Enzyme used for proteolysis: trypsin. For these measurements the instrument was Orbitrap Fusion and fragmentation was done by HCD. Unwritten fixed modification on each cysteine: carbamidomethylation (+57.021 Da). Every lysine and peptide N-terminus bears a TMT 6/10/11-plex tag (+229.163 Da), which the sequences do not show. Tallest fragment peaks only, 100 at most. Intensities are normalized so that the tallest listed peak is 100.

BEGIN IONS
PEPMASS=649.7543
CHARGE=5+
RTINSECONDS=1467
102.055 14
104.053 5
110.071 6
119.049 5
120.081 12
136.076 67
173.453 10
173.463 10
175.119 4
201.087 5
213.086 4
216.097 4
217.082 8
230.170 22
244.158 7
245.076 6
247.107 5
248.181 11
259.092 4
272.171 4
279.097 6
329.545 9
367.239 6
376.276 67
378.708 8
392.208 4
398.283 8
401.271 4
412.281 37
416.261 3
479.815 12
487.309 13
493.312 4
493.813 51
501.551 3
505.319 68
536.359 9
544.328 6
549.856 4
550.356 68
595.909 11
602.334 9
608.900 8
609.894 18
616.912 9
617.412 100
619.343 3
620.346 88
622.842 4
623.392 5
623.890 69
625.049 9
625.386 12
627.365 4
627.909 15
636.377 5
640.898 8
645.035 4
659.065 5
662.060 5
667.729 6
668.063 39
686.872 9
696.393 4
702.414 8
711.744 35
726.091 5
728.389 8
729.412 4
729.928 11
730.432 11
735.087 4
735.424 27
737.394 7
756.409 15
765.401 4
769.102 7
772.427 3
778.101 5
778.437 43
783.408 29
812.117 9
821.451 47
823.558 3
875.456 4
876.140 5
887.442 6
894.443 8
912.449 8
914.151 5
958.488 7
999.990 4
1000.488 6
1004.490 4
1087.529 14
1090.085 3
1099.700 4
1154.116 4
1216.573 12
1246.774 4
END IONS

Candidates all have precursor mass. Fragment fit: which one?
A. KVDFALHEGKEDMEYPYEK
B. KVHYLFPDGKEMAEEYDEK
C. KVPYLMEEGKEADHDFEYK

B
Count of matched b and y ions: 4 for A, 25 for B and 2 for C.

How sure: 99%
Assignments: 376.276 (y1); 505.319 (y2); 620.346 (y3); 783.408 (y4); 392.208 (y4 2+); 912.449 (y5); 999.990 (y13 2+); 823.558 (b3); 412.281 (b3 2+); 493.813 (b4 2+); 329.545 (b4 3+); 1099.700 (b5); 550.356 (b5 2+); 367.239 (b5 3+); 1246.774 (b6); 623.890 (b6 2+); 416.261 (b6 3+); 729.928 (b8 2+); 625.049 (b10 3+); 668.063 (b11 3+); 711.744 (b12 3+); 735.424 (b13 3+); 778.437 (b14 3+); 821.451 (b15 3+); 914.151 (b17 3+); 487.309 (y2-H2O); 244.158 (y2-H2O 2+); 602.334 (y3-H2O); 765.401 (y4-H2O); 894.443 (y5-H2O); 201.087 (int. AE); 213.086 (int. PD); 217.082 (int. DE-CO); 245.076 (int. DE); 259.092 (int. EE); 279.097 (int. YD); 544.328 (int. GKE); 627.365 (int. PDGK); 756.409 (int. PDGKE); 102.055 (imm(E)); 104.053 (imm(M)); 110.071 (imm(H)); 120.081 (imm(F)); 136.076 (imm(Y)); 230.170 (whole tag); 625.386 (b10 3+ isotope); 730.432 (b8 2+ isotope); 1000.488 (y13 2+ isotope)